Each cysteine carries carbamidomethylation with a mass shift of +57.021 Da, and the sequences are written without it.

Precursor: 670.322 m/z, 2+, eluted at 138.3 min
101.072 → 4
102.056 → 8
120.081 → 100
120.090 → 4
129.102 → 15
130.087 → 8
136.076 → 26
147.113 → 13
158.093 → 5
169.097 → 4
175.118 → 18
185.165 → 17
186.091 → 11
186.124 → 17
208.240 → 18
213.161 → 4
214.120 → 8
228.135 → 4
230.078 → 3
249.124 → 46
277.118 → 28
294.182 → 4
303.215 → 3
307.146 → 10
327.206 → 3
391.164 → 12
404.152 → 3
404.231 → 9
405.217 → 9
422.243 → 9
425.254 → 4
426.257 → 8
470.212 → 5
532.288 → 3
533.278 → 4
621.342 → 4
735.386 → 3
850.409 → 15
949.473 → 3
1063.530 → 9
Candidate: FENVDNAQQFK (confident, 99%)
Intensity explained: 73%
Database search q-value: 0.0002
Protein's organism: Felis catus
Measured neutral mass: 1338.629 Da
Order not shown by the fragments: F1-E2, A7-Q8
Fragment matches:
101.072 → 4 imm. Q
102.056 → 8 imm. E
120.081 → 100 imm. F
120.090 → 4 n/a
129.102 → 15 y1-H2O
130.087 → 8 y1-NH3
136.076 → 26 n/a
147.113 → 13 y1
158.093 → 5 internal NA-CO
169.097 → 4 n/a
175.118 → 18 n/a
185.165 → 17 n/a
186.091 → 11 internal NA
186.124 → 17 internal NV-CO
208.240 → 18 n/a
213.161 → 4 n/a
214.120 → 8 internal NV
228.135 → 4 n/a
230.078 → 3 internal DN
249.124 → 46 a2
277.118 → 28 b2
294.182 → 4 y2
303.215 → 3 n/a
307.146 → 10 n/a
327.206 → 3 n/a
391.164 → 12 b3
404.152 → 3 n/a
404.231 → 9 y3-H2O
405.217 → 9 y3-NH3
422.243 → 9 y3
425.254 → 4 n/a
426.257 → 8 n/a
470.212 → 5 n/a
532.288 → 3 y4-H2O
533.278 → 4 y4-NH3
621.342 → 4 y5
735.386 → 3 y6
850.409 → 15 y7
949.473 → 3 y8
1063.530 → 9 y9

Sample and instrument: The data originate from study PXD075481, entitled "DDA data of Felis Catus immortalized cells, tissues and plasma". Derived from Felis catus. The sample: material: brain tissue; health: healthy. Proteins were proteolysed with trypsin. Instrument = Q Exactive HF; fragmentation = HCD.